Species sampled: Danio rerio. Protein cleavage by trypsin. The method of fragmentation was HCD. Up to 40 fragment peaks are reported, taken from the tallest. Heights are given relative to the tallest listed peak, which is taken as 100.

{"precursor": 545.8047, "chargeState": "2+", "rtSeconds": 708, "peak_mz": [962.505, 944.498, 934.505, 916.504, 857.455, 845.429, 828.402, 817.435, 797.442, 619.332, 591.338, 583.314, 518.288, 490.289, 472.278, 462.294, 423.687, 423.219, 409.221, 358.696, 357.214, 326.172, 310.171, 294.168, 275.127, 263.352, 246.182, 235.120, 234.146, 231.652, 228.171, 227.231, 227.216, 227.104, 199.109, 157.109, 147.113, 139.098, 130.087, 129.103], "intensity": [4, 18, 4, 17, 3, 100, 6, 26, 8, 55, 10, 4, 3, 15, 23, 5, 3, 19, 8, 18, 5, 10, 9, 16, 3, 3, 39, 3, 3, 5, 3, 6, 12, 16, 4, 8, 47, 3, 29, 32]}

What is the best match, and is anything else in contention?
RHPVEPEVK (prob. 0.99)

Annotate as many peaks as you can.
147.113 y1 | 246.182 y2 | 472.278 y4 | 797.442 y7 | 934.505 y8 | 294.168 b2 | 490.289 b4 | 619.332 b5 | 310.171 b5²⁺ | 358.696 b6²⁺ | 845.429 b7 | 423.219 b7²⁺ | 944.498 b8 | 129.103 y1-H2O | 130.087 y1-NH3 | 228.171 y2-H2O | 357.214 y3-H2O | 583.314 y5-H2O | 828.402 b7-NH3 | 462.294 a4 | 591.338 a5 | 817.435 a7 | 916.504 a8 | 199.109 EP-CO internal | 227.104 EP internal | 235.120 HP internal | 326.172 PVE internal